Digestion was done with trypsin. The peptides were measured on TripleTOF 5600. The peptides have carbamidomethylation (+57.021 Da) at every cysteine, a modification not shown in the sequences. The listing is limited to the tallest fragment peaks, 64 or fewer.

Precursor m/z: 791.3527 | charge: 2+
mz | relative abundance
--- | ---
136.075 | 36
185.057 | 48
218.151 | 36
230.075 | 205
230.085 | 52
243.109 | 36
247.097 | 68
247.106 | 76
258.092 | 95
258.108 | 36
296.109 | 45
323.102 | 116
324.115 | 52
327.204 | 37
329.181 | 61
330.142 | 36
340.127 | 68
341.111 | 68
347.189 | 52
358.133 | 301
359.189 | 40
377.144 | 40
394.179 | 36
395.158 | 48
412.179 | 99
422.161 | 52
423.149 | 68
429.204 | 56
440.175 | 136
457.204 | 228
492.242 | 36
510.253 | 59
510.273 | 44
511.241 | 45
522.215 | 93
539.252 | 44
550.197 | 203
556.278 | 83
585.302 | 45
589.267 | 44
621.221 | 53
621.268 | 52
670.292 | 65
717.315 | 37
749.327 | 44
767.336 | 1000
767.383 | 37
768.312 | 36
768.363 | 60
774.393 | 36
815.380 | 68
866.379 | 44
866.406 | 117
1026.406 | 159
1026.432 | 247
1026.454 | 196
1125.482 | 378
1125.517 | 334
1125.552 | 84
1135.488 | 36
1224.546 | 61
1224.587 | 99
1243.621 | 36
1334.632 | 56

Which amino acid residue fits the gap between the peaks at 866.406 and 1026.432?
The observed gap, 160.026, agrees with the residue mass of cysteine (C) with carbamidomethylation, 160.031.

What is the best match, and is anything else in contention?
DNQVVCVPCYEAK
P(correct): 0.99

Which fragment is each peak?
136.075 imm. Y
218.151 y2
230.075 b2
243.109 int(NQ)
258.092 int(PC)
327.204 int(QVV)
329.181 y3-H2O
330.142 a3
340.127 b3-H2O
341.111 b3-NH3
347.189 y3
358.133 b3
440.175 b4-NH3
457.204 b4
492.242 y4-H2O
510.253 y4
539.252 b5-NH3
550.197 int(PCYE)
556.278 b5
670.292 y5
749.327 y6-H2O
767.336 y6
815.380 b7
866.406 y7
1026.432 y8
1125.517 y9
1224.587 y10
1334.632 y11-H2O

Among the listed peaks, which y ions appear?
y2, y3, y4, y5, y6, y7, y8, y9 and y10.

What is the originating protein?
Four and a half LIM domain protein 2 (TcWFU_006546, A0ABR4Q5T2, Taenia crassiceps), residues 420 to 432 (not unique: other genes encoding it, 1).

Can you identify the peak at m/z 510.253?
m/z 510.253, ion y4, the last 4 residues (YEAK), charge 1+.